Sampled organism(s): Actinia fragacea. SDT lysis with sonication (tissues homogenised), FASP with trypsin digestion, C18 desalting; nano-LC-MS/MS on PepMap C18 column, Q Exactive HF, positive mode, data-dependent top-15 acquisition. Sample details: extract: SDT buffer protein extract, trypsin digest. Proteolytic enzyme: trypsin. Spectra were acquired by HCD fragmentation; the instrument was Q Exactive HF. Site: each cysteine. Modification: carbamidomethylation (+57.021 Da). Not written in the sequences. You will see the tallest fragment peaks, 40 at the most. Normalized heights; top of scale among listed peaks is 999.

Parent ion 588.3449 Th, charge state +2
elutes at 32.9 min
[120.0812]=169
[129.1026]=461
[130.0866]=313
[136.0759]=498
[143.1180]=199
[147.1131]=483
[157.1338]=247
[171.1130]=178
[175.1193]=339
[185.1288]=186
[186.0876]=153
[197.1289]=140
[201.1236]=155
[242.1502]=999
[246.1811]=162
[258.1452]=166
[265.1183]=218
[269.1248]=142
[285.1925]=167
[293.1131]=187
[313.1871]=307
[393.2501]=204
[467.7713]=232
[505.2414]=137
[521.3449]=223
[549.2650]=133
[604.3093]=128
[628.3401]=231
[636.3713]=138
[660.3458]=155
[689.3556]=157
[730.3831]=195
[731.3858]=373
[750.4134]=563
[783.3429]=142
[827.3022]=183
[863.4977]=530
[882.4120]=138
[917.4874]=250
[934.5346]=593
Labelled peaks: imm. F (120.0812), y1-H2O (129.1026), y1-NH3 (130.0866), internal-GL-CO (143.1180), y1 (147.1131), internal-LA-CO (157.1338), internal-GL (171.1130), internal-LA (185.1288), b3 (242.1502), y2 (246.1811), a4 (285.1925), b4 (313.1871), y3 (393.2501), y8(2+) (467.7713), internal-NDKF (505.2414), y4 (521.3449), y5 (636.3713), y6 (750.4134), y7 (863.4977), y8 (934.5346)
Best candidate: AGLALNDKFVK
Chance of being right: 0.99
PTMs: none
Formula: C54H90N14O15
Theoretical neutral mass: 1174.6710 Da
Explained intensity: 61%
Bond coverage: 8 of 10
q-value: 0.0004
Protein match: Glyceraldehyde-3-phosphate dehydrogenase (LOC116300146, A0A6P8I9T7)
Location: 299-309
Neutral mass: 1174.675 Da